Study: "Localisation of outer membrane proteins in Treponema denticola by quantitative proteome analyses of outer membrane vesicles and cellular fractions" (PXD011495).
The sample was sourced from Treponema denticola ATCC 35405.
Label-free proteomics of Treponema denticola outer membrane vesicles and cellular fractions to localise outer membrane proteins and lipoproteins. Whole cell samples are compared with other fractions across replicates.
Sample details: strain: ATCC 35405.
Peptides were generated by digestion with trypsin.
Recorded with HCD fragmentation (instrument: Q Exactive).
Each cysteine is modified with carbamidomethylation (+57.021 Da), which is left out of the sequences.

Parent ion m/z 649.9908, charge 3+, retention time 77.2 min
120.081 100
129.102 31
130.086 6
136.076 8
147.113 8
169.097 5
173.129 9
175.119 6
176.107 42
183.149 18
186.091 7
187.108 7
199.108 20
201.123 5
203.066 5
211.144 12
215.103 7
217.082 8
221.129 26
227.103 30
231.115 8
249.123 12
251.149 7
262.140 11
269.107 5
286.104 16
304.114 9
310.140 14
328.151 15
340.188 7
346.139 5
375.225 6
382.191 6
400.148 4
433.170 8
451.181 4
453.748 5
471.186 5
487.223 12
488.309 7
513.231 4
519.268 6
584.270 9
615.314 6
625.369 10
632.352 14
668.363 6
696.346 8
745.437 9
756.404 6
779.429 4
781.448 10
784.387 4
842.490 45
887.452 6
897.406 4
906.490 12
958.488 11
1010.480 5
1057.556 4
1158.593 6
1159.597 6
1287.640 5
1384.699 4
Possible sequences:
* FTDSIPETVAMMHLIDK (99%)
Chemical formula: C86H138N20O27S2
Calculated mass: 1946.9482 Da
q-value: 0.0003
Protein: Zinc carboxypeptidase family protein (TDE_0399, Q73QP4)
Location: 138-154
Species: Treponema denticola
Annotated peaks: 120.081 is imm. F; 129.102 is y1-H2O; 221.129 is a2; 286.104 is TDS-H2O internal; 328.151 is PET internal; 310.140 is PET-H2O internal; 249.123 is b2; 262.140 is y2; 958.488 is y8; 625.369 is y5; 304.114 is TDS internal; 147.113 is y1; 231.115 is b2-H2O; 433.170 is b4-H2O; 340.188 is IPE internal; 488.309 is y4; 887.452 is y7; 1159.597 is y10 M+1; 756.404 is y6; 1158.593 is y10; 375.225 is y3; 130.086 is y1-NH3; 382.191 is MHL internal; 471.186 is AMMH internal; 1287.640 is y11; 346.139 is b3-H2O; 1384.699 is y12; 1057.556 is y9; 400.148 is MMH internal; 513.231 is MMHL internal; 451.181 is b4
Apparently also in the isolation window: VDVKPEIM(+15.99)IPLIM(+15.99)NFR [z=3] - 175.119 is y1; 215.103 is b2; 668.363 is b6; 696.346 is y5; 781.448 is b7; 906.490 is y7